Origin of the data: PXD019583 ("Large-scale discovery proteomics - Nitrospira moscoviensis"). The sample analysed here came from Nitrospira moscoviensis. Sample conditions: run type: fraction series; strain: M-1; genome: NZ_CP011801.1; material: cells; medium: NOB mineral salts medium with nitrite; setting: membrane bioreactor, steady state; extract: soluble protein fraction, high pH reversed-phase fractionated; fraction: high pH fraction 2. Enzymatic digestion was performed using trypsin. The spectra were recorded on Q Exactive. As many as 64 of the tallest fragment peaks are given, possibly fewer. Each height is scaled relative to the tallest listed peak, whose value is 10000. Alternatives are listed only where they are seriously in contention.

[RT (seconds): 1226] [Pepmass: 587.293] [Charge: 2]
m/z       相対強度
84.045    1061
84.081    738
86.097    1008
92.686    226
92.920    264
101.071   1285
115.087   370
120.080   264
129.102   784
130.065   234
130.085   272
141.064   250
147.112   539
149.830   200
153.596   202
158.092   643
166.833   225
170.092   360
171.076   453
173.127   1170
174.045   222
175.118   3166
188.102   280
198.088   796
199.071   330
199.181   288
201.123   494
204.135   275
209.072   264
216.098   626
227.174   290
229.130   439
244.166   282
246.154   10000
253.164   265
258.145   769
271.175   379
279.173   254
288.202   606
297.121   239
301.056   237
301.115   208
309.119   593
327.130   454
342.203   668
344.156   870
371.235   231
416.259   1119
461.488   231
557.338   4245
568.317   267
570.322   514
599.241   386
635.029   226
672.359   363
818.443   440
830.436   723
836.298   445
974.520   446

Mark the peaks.
175.118 (y_1); 288.202 (y_2); 557.338 (y_5); 279.173 (y_5++); 672.359 (y_6); 830.436 (y_8); 216.098 (b_2); 344.156 (b_3); 158.092 (y_1-NH3); 271.175 (y_2-NH3); 198.088 (b_2-H2O); 199.071 (b_2-NH3); 327.130 (b_3-NH3); 599.241 (b_6-H2O); 101.071 (a_1); 188.102 (a_2); 84.045 (immonium Q-NH3); 86.097 (immonium L/I)

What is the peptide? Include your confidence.
QSQGTDPTALR
Chance of being right: 0.99

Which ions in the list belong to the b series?
b2 and b3.